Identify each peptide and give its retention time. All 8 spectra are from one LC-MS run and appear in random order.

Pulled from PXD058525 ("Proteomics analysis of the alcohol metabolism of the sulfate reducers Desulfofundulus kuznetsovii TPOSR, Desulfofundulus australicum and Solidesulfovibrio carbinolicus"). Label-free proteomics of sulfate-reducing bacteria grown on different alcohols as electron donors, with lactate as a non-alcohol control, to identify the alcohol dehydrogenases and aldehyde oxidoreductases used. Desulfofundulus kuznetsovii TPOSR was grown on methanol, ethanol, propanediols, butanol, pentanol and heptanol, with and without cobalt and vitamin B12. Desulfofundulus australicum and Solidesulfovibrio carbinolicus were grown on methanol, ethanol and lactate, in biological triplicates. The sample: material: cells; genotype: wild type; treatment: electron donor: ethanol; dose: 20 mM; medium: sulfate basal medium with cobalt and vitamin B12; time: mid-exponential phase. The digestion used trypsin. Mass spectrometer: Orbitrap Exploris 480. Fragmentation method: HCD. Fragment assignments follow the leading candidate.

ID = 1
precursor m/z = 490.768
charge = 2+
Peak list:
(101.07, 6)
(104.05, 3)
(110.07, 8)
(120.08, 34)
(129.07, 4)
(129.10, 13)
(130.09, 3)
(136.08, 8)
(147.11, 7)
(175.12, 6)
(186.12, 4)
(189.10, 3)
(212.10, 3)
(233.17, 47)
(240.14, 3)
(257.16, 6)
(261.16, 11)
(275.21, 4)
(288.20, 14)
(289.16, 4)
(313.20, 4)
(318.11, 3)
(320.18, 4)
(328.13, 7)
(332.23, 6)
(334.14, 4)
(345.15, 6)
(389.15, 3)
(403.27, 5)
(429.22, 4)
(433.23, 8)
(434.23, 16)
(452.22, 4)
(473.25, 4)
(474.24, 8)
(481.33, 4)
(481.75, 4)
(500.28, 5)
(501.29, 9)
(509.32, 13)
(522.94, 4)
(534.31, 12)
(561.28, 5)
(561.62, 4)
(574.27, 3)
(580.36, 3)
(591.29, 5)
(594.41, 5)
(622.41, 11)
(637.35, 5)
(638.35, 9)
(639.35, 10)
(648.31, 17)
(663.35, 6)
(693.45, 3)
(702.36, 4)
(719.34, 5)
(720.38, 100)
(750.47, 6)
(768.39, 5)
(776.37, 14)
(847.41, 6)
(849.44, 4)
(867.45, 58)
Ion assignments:
101.07 → internal AG-CO
104.05 → Imm-M
120.08 → Imm-F
129.07 → internal AG
129.10 → y1-H2O+
130.09 → y1-NH3+
147.11 → y1+
186.12 → internal GK
233.17 → a2+
257.16 → internal AGK
261.16 → b2+
275.21 → y2+
318.11 → internal GEM
332.23 → y3+
334.14 → internal FGE
403.27 → y4+
429.22 → b4-H2O+
434.23 → y8++
534.31 → y5+
663.35 → y6+
702.36 → y7-H2O+
720.38 → y7+
849.44 → y8-H2O+
867.45 → y8+
Peptide: IFGEMAGKK
Match confidence: almost certain, 99%
Elution time: 11.9 minutes

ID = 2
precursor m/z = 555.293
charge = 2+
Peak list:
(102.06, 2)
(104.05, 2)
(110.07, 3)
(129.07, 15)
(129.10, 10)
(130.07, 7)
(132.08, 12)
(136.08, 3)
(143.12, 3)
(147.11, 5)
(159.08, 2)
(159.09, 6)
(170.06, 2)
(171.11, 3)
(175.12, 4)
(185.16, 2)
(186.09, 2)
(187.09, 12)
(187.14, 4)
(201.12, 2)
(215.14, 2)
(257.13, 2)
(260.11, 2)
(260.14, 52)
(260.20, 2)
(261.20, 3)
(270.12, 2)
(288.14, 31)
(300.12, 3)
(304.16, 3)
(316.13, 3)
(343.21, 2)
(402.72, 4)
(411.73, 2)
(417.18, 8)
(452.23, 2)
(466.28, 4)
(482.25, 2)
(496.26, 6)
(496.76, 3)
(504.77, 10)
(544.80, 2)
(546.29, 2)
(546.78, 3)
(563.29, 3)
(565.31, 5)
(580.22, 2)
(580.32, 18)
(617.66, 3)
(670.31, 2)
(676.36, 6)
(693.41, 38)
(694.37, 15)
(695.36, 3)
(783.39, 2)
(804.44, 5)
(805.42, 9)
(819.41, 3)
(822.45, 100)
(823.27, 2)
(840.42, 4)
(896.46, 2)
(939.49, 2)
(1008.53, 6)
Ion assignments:
102.06 → Imm-E
129.10 → y1-H2O+
136.08 → Imm-Y
147.11 → y1+
159.09 → Imm-W
260.14 → a2+
270.12 → b2-H2O+
288.14 → b2+
316.13 → internal WE
402.72 → y6-H2O++
411.73 → y6++
417.18 → b3+
466.28 → y3+
504.77 → y7++
546.29 → precursor-H2O++
546.78 → precursor-NH3++
563.29 → y4-NH3+
580.32 → y4+
693.41 → y5+
804.44 → y6-H2O+
805.42 → y6-NH3+
822.45 → y6+
1008.53 → y7+
Peptide: TWELNYRK
Match confidence: almost certain, 99%
Elution time: 18.4 minutes

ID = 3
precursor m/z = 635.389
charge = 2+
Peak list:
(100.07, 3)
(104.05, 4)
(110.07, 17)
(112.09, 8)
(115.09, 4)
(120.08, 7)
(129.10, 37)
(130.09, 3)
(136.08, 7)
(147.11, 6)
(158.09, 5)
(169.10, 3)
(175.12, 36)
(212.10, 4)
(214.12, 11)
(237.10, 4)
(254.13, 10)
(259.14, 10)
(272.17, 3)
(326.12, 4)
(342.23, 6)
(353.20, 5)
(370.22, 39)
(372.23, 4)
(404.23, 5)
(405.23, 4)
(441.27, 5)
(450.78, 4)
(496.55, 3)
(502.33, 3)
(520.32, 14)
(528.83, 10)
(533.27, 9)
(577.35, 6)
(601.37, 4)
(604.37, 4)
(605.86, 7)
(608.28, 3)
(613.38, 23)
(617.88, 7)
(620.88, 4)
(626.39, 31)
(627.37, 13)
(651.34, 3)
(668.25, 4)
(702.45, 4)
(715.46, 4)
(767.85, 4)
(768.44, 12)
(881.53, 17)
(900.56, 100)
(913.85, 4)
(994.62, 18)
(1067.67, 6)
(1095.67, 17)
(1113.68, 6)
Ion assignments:
112.09 → Imm-R-NH3
158.09 → y1-NH3+
175.12 → y1+
214.12 → b2+
259.14 → y2-NH3+
342.23 → a3+
353.20 → b3-NH3+
370.22 → b3+
372.23 → y3-NH3+
441.27 → b8++
450.78 → y8++
502.33 → y4+
520.32 → y9-NH3++
528.83 → y9++
577.35 → y10-NH3++
626.39 → precursor-H2O++
702.45 → y6+
768.44 → b7+
881.53 → b8+
900.56 → y8+
994.62 → b9+
1095.67 → b10+
Peptide: VNRPTSLLLTR
Match confidence: almost certain, 99%
Elution time: 19.5 minutes

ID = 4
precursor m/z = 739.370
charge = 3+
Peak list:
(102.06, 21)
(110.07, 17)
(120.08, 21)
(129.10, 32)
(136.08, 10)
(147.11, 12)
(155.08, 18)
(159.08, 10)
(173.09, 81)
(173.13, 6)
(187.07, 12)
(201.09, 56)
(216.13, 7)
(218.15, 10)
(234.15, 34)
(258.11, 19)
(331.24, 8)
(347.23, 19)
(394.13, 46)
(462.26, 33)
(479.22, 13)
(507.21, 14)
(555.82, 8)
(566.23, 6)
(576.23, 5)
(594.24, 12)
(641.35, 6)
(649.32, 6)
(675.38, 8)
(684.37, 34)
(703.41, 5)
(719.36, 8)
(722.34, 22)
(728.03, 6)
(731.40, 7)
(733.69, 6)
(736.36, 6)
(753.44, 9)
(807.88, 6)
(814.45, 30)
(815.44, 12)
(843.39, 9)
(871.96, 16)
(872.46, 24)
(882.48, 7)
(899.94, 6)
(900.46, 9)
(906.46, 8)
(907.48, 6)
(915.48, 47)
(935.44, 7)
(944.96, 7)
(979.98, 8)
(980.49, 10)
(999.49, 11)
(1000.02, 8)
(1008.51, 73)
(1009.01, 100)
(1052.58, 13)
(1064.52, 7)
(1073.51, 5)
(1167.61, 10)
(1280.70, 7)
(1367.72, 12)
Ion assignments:
102.06 → Imm-E
110.07 → Imm-H
120.08 → Imm-F
129.10 → y1-H2O+
147.11 → y1+
159.08 → internal EG-CO
173.09 → a2+
187.07 → internal EG
201.09 → b2+
218.15 → y2+
258.11 → b3+
331.24 → y3+
675.38 → y12-H2O++
684.37 → y12++
733.69 → precursor-NH3+++
753.44 → y6+
814.45 → y14++
871.96 → y15++
872.46 → y15++ isotope
882.48 → y7+
906.46 → y16-H2O++
915.48 → y16++
979.98 → y17++
980.49 → y17++ isotope
999.49 → y18-H2O++
1008.51 → y18++
1009.01 → y18++ isotope
1052.58 → y9+
1064.52 → y19-NH3++
1167.61 → y10+
1280.70 → y11+
1367.72 → y12+
Peptide: AEGESDFLSLDAVEREHIAK
Match confidence: almost certain, 99%
Elution time: 27.4 minutes

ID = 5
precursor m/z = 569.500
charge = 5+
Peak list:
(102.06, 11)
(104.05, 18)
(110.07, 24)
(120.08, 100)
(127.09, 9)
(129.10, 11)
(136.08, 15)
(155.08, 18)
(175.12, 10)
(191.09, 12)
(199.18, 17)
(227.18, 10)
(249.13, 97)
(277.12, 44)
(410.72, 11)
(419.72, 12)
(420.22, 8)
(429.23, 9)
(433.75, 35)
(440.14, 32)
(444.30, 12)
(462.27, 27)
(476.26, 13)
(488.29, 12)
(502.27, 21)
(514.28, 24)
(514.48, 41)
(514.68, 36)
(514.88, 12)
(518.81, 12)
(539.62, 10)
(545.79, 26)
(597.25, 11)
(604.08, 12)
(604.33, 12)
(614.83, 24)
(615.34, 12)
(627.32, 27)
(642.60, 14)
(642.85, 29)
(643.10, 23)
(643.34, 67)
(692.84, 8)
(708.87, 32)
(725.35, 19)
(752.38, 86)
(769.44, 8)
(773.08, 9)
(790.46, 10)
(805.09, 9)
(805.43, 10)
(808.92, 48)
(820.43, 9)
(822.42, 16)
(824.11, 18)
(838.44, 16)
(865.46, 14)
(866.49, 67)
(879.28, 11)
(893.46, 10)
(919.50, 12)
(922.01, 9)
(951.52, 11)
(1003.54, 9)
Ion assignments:
102.06 → Imm-E
104.05 → Imm-M
110.07 → Imm-H
120.08 → Imm-F
127.09 → internal PG-CO
155.08 → internal PG
175.12 → y1+
199.18 → internal LI-CO
227.18 → internal LI
249.13 → a2+
277.12 → b2+
429.23 → y12+++
433.75 → y8++
444.30 → y4+
502.27 → y9++
514.28 → y24^5
514.48 → y24^5 isotope
514.68 → y24^5 2nd isotope
514.88 → y24^5 3rd isotope
539.62 → y15+++
597.25 → internal PGPTED
614.83 → y11++
643.34 → y12++
708.87 → y13++
752.38 → y14++
769.44 → y7+
808.92 → y15++
824.11 → y23+++
865.46 → y16++
866.49 → y8+
922.01 → y17++
1003.54 → y9+
Peptide: FEPGPTEDKLILSMGPQHPSTHGVLR
Match confidence: almost certain, 99%
Elution time: 26.0 minutes

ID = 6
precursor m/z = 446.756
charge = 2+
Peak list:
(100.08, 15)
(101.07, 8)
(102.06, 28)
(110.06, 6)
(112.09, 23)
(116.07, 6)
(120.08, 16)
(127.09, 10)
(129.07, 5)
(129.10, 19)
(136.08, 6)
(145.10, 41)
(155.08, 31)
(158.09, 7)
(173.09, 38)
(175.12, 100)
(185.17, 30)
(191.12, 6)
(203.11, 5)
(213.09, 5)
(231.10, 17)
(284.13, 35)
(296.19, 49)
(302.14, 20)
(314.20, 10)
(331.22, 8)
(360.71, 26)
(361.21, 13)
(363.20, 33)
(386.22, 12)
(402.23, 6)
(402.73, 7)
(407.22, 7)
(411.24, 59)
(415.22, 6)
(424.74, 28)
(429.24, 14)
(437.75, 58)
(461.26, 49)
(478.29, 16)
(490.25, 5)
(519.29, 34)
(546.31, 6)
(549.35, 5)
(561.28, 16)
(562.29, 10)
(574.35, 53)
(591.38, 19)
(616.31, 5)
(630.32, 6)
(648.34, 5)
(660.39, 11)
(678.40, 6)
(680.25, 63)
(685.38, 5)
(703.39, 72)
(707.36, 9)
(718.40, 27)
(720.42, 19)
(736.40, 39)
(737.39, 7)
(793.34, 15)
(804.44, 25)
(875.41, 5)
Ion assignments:
102.06 → Imm-E
112.09 → Imm-R-NH3
120.08 → Imm-F
145.10 → a2+
155.08 → b2-H2O+
158.09 → y1-NH3+
173.09 → b2+
175.12 → y1+
203.11 → internal TE-CO
213.09 → internal TE-H2O
231.10 → internal TE
284.13 → b3-H2O+
296.19 → y4++
302.14 → b3+
314.20 → y2-NH3+
331.22 → y2+
360.71 → y5++
402.23 → y6-H2O++
402.73 → y6-NH3++
411.24 → y6++
415.22 → b4+
437.75 → precursor-H2O++
461.26 → y3-NH3+
478.29 → y3+
546.31 → internal EIFR
562.29 → b5+
574.35 → y4-NH3+
591.38 → y4+
703.39 → y5-NH3+
718.40 → b6+
720.42 → y5+
804.44 → y6-NH3+
Peptide: ATEIFRR
Match confidence: almost certain, 99%
Elution time: 10.2 minutes

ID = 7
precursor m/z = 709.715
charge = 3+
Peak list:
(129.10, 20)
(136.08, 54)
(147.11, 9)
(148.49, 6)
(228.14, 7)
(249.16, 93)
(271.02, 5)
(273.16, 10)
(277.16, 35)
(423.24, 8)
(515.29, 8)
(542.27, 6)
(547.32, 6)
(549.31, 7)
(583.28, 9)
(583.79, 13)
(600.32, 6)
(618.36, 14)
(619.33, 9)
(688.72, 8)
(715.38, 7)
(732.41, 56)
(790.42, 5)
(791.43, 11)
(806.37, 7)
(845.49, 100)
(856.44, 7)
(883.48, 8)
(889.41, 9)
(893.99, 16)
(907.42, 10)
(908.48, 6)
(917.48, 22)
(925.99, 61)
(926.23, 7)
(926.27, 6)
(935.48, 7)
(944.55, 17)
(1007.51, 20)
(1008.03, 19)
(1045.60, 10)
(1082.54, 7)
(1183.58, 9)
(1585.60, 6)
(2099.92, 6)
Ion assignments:
129.10 → y1-H2O+
136.08 → Imm-Y
147.11 → y1+
228.14 → internal LN
249.16 → a2+
273.16 → internal SGK
277.16 → b2+
423.24 → y8++
547.32 → y5+
549.31 → b5+
583.28 → b11-H2O++
618.36 → y6+
715.38 → y7-NH3+
732.41 → y7+
791.43 → b7+
845.49 → y8+
893.99 → y18-CH4SO++
917.48 → b9-H2O+
925.99 → y18++
935.48 → b9+
944.55 → y9+
1007.51 → y19++
1045.60 → y10+
1082.54 → b10+
1183.58 → b11+
Peptide: LYSGKIESGM(ox)TVLNANTGKK
Match confidence: almost certain, 99%
Elution time: 15.1 minutes

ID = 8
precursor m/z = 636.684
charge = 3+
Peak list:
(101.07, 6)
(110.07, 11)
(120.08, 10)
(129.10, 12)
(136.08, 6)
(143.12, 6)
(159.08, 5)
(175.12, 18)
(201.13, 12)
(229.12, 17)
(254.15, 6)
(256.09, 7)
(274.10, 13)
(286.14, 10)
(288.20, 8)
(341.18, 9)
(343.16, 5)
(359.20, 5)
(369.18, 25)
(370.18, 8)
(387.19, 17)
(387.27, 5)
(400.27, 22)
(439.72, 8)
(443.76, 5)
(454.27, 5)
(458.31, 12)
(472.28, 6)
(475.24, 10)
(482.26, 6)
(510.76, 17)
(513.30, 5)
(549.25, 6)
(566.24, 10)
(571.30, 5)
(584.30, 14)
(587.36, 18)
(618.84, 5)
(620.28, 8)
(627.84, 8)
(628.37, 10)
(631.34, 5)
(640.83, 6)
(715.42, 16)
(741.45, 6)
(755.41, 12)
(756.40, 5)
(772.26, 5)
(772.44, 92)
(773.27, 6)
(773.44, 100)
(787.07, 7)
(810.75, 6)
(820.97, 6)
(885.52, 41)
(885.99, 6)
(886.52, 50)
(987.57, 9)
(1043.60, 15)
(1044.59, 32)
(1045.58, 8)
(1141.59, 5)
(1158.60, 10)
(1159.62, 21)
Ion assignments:
101.07 → Imm-Q
110.07 → Imm-H
120.08 → Imm-F
175.12 → y1+
400.27 → y3+
439.72 → b7++
475.24 → b8++
510.76 → b9++
584.30 → b10++
628.37 → y5+
640.83 → b11++
885.99 → y15++
Peptide: HMDRLPQAAFIIDPKR
Match confidence: almost certain, 99%
Likely co-fragmented peptide: LDGTLGQEAVLR (2+), giving b2+ 229.12, b3+ 286.14, y2+ 288.20, b4+ 387.19, y3+ 387.27, y4+ 458.31, y5+ 587.36, y6+ 715.42, y7+ 772.44, y8+ 885.52
Elution time: 23.4 minutes